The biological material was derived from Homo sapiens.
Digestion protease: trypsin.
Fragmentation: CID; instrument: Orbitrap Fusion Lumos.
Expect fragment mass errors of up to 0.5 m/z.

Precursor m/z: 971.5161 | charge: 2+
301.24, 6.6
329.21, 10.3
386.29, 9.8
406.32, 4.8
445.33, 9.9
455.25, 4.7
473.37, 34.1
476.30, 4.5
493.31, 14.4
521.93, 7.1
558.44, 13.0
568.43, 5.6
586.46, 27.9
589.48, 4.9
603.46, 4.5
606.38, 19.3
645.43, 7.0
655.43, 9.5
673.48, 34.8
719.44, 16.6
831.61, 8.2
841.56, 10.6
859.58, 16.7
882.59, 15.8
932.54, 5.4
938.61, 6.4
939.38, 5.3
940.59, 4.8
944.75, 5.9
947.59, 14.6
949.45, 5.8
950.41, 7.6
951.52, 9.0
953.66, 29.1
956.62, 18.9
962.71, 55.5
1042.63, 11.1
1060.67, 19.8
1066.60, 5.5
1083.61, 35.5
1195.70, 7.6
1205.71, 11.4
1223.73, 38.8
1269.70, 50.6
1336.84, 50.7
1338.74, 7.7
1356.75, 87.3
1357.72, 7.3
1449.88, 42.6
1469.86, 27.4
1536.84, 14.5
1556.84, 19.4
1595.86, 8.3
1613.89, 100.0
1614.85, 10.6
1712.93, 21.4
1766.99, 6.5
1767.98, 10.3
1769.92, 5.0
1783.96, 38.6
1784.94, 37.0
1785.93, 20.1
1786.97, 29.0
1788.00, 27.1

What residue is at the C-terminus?
Arginine, R.

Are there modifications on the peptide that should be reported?
Yes, it has a TMT 6/10/11-plex tag on the N-terminus.

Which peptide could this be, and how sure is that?
(tmt)-VGSLSWNSYILSSGSR
Estimated confidence: very high, 99%

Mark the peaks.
{"y4": 406.32, "y5": 493.31, "y6": 606.38, "y7": 719.44, "y8": 882.59, "y10": 1083.61, "y11": 1269.70, "y12": 1356.75, "y13": 1469.86, "y14": 1556.84, "y15": 1613.89, "b1": 329.21, "b2": 386.29, "b3": 473.37, "b4": 586.46, "b5": 673.48, "b6": 859.58, "b8": 1060.67, "b9": 1223.73, "b10": 1336.84, "b11": 1449.88, "b12": 1536.84, "b15": 1767.98, "y6-17": 589.48, "y9-18": 951.52, "y10-17": 1066.60, "y12-18": 1338.74, "y15-18": 1595.86, "b3-18": 455.25, "b4-18": 568.43, "b5-18": 655.43, "b6-18": 841.56, "b7-17": 956.62, "b8-18": 1042.63, "b9-18": 1205.71, "a3": 445.33, "a4": 558.44, "a5": 645.43, "a6": 831.61, "a9": 1195.70, "p-18(2+)": 962.71, "y12 isotope": 1357.72, "y15 isotope": 1614.85}

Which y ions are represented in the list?
y4, y5, y6, y7, y8, y10, y11, y12, y13, y14 and y15.

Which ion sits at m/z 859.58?
Ion: b6. m/z: 859.58. Corresponds to the first 6 residues (VGSLSW), charge 1+.

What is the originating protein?
Cell division cycle protein 20 homolog (CDC20, Q12834), residues 271 to 286.

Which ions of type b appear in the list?
b1, b2, b3, b4, b5, b6, b8, b9, b10, b11, b12 and b15.